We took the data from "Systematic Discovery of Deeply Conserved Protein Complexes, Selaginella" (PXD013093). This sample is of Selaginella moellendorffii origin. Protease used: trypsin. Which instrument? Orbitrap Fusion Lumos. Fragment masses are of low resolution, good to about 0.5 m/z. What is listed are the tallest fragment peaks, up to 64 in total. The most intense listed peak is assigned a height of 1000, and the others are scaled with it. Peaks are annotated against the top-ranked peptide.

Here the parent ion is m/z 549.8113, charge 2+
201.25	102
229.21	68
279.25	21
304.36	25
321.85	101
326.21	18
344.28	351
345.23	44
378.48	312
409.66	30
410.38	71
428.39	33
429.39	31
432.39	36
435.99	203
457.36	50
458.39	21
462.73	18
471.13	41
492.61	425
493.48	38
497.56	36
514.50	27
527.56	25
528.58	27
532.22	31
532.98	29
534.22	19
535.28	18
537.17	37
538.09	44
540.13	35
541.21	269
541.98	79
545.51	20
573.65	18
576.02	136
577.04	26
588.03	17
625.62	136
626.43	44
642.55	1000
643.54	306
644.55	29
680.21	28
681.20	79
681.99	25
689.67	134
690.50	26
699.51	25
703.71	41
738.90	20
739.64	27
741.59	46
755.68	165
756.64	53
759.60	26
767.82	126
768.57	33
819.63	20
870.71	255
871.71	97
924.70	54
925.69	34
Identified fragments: 304.36 [y2] | 432.39 [y3] | 642.55 [y5] | 321.85 [y5++] | 755.68 [y6] | 378.48 [y6++] | 870.71 [y7] | 435.99 [y7++] | 492.61 [y8++] | 229.21 [b2] | 344.28 [b3] | 457.36 [b4] | 924.70 [b8] | 527.56 [y4-H2O] | 201.25 [a2] | 541.21 [parent-H2O++] | 458.39 [b4 M+1] | 643.54 [y5 M+1] | 756.64 [y6 M+1] | 871.71 [y7 M+1] | 925.69 [b8 M+1]
Peptide call: DLDLPLKER (prob. 99%)
Formula: C48H83N13O16
Error: -0.0 ppm
Bond coverage: 7 of 8
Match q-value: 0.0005
From protein: Oxygen-evolving enhancer protein 3 (SELMODRAFT_106248, D8S1M9)
Protein's organism: Selaginella moellendorffii
Neutral mass: 1097.608 Da
Residues the ladder does not order: P5-L6